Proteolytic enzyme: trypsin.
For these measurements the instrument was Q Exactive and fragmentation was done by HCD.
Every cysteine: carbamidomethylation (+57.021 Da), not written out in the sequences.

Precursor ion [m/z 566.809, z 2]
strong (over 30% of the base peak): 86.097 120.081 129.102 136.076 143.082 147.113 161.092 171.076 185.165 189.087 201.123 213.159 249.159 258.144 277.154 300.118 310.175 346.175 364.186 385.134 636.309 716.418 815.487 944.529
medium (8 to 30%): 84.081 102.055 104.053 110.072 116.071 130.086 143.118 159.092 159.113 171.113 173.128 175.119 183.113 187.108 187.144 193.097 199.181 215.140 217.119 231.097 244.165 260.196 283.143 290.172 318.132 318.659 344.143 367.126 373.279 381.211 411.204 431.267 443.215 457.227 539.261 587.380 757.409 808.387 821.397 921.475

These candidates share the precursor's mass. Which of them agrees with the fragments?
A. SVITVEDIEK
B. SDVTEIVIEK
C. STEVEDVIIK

C.

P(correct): 0.99
Peak assignments: imm(K-NH3) 84.081; imm(L/I) 86.097; imm(E) 102.055; y(1)-H2O 129.102; y(1)-NH3 130.086; y(1) 147.113; a(2) 161.092; b(2)-H2O 171.076; b(2) 189.087; y(2) 260.196; b(3)-H2O 300.118; b(3) 318.132; int(VED) 344.143; y(3) 373.279; int(VEDV) 443.215; int(EDVI) 457.227; y(5) 587.380; y(6) 716.418; y(7) 815.487; y(8) 944.529